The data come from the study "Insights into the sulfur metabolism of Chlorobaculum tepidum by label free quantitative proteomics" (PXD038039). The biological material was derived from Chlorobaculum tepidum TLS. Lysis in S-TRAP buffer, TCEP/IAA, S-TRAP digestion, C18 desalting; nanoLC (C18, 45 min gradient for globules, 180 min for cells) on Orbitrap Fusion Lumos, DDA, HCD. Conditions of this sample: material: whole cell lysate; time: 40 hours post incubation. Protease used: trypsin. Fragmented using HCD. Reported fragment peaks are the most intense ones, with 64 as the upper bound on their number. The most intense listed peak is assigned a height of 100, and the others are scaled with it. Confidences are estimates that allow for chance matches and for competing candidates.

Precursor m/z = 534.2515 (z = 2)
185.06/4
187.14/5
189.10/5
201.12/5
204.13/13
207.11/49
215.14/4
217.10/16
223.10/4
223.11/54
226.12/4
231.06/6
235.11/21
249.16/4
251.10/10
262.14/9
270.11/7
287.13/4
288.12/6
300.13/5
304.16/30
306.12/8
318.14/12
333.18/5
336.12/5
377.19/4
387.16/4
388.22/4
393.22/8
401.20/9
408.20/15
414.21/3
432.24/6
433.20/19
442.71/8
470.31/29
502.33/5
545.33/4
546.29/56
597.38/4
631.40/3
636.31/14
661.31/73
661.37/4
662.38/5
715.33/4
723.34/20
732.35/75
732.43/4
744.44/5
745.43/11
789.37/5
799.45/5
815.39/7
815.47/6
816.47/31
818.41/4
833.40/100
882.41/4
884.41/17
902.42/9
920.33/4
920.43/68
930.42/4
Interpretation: FSTADLEER (99%)
Modified residues: none
Elemental formula: C45H70N12O18
Calculated monoisotopic mass: 1066.4931 Da
Bond coverage: 7 of 8
Protein: Polyphosphate kinase-2-related domain-containing protein (CT1082, Q8KDG8)
Location: 207-215
Neutral mass: 1066.488 Da
Annotated peaks: a2 = 207.11; b2-H2O = 217.10; b2 = 235.11; int. TAD-H2O = 270.11; y2-NH3 = 287.13; int. TAD = 288.12; y2 = 304.16; b3-H2O = 318.14; int. TADL = 401.20; y7-H2O++ = 408.20; y3 = 433.20; y4 = 546.29; y5 = 661.31; y6-NH3 = 715.33; y6 = 732.35; y7-H2O = 815.39; y7 = 833.40; y8-H2O = 902.42; y8 = 920.43